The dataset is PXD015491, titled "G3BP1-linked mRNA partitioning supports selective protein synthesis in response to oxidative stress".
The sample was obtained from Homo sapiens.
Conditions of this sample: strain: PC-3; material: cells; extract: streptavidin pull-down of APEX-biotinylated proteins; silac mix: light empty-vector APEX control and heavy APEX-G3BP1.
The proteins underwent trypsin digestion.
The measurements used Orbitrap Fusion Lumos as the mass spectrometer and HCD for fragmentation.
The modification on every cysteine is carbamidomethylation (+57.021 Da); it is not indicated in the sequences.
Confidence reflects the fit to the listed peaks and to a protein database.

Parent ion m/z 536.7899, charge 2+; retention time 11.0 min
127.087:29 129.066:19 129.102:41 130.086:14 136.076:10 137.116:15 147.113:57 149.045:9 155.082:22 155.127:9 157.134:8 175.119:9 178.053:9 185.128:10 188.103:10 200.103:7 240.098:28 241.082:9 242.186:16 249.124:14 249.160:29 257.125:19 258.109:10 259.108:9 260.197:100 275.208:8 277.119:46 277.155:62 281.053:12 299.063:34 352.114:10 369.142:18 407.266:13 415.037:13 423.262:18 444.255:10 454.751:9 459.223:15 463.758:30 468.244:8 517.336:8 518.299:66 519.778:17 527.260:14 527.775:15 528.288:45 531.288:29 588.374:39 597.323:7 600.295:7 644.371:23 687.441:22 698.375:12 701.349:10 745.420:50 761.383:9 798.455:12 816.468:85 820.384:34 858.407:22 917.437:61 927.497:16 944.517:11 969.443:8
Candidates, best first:
- GAQATLSSTTK(+8.01) 0.99
Chemical formula: C37[13C]6H77N11[15N]2O18
Error: +0.1 ppm
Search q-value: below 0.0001
Source protein: Protein flightless-1 homolog (FLII, Q13045)
Species: Homo sapiens
Interpreted peaks:
129.066: b2
137.116: y1-18
155.127: y1
240.098: b3-17
257.125: b3
444.255: y4
463.758: y9-18(2+)
531.288: y5
644.371: y6
745.420: y7
927.497: y9-17
944.517: y9